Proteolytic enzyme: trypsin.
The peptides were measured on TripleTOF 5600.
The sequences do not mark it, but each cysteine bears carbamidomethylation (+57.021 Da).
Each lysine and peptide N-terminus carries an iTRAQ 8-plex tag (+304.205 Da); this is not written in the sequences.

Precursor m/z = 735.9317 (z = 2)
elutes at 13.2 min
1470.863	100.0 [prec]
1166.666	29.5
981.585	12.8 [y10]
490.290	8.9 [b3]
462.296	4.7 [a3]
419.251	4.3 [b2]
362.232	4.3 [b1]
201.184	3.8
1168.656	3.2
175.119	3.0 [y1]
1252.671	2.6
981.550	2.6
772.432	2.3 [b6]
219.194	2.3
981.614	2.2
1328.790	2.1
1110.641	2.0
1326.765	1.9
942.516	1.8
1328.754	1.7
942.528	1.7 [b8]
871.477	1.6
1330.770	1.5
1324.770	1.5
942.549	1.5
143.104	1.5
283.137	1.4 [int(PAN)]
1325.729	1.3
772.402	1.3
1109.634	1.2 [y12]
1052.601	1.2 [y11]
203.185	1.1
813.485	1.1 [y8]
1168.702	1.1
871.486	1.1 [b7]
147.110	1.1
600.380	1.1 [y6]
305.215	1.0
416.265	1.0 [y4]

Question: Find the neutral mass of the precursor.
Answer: With 1.00728 as the proton mass, (m/z − 1.00728) × 2 = 1469.849 Da.

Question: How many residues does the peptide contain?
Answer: 13 residues in total.

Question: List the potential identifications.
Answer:
#1 GGAPANVAIAVAR, almost certain